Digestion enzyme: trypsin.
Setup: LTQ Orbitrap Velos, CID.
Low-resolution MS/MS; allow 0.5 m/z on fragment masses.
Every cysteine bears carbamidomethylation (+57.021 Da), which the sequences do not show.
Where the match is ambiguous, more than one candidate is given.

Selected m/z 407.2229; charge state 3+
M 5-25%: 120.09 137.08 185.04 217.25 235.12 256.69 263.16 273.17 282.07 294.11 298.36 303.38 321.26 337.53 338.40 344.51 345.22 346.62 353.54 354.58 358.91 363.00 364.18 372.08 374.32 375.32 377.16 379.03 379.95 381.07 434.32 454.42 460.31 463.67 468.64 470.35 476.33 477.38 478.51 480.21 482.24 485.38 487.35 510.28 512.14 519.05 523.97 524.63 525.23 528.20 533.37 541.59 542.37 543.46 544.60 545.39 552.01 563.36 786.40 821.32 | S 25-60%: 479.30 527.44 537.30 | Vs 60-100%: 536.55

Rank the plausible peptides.
  FDK(+8)EEEIR(+10)K(+8) (99%)

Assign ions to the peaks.
- 536.55: y8(2+)
- 479.30: y7(2+)
- 434.32: y3
- 263.16: b2
- 346.62: y5(2+)
- 120.09: immonium F
- 821.32: y6
- 321.26: y2
- 533.37: b8(2+)
- 563.36: y4
- 137.08: y1-18
- 786.40: b6
- 235.12: a2

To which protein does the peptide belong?
Stalled ribosome sensor GCN1 (GCN1, Q92616), residues 1135 to 1143.

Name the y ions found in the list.
y2, y3, y4, y5, y6, y7 and y8.

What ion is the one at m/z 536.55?
m/z 536.55 = y8(2+); the last 8 residues (DKEEEIRK), charge 2+.

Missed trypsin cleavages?
Zero missed sites.